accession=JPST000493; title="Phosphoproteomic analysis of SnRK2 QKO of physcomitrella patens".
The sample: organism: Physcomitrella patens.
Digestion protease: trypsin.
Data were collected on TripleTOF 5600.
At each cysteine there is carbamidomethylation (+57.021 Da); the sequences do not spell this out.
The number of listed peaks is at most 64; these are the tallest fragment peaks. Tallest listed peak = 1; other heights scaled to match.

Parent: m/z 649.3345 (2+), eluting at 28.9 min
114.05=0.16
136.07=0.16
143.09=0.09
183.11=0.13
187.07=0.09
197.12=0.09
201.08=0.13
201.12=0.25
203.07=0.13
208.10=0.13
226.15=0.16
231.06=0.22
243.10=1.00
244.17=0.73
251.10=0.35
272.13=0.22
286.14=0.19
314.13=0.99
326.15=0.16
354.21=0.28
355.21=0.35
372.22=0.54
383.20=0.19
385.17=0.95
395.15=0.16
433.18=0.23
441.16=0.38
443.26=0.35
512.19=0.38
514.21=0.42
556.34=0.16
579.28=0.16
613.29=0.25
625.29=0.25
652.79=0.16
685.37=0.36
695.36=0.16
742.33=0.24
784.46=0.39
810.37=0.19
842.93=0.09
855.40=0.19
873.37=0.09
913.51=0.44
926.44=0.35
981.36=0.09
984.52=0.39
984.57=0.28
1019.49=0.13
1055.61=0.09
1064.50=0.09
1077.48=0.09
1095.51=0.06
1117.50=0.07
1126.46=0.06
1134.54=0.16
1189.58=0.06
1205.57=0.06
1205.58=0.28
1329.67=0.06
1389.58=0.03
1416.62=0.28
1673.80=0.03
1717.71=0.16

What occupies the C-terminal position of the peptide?
It is lysine (K).

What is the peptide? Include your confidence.
[Acetyl]-AEAAEVEIAQPK
Confidence: 0.99

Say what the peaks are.
244.17 y2, 372.22 y3, 443.26 y4, 556.34 y5, 784.46 y7, 913.51 y8, 114.05 b1, 243.10 b2, 314.13 b3, 385.17 b4, 514.21 b5, 613.29 b6, 742.33 b7, 855.40 b8, 926.44 b9, 354.21 y3-H2O, 1134.54 b11-NH3, 286.14 a3, 272.13 int(EAA)